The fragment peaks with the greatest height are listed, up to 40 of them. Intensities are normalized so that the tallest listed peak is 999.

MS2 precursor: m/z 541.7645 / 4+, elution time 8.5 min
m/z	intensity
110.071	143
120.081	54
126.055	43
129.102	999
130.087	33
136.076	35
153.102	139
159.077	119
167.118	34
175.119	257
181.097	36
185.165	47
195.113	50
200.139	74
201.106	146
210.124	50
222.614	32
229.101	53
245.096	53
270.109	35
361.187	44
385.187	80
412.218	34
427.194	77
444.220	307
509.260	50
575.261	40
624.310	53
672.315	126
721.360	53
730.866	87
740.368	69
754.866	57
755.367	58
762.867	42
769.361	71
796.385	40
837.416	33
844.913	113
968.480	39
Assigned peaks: 175.12: y1 +R | 444.22: y4 +PGD | 222.61: y4^2 | 575.26: y5 +M | 672.32: y6 +P | 769.36: y7 +P | 385.19: y7^2 | 754.87: y14^2 | 412.22: b4 | 427.19: y4-NH3 | 159.08: a2 | 270.11: int(PGD) | 755.37: y14^2 M+1
Interpretation: DAKPPM[Oxidation]PGDRDAKPPMPGDR - 0.80 or DAKPPMP[Oxidation]GDRDAKPPMPGDR - 0.10
Precursor neutral mass: 2163.029 Da

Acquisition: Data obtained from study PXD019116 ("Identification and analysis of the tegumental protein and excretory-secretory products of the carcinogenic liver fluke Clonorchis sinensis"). The study's record names Rattus norvegicus and Clonorchis sinensis. Experimental condition: time: adult stage. Protein cleavage by trypsin. Spectrometer: LTQ Orbitrap Elite.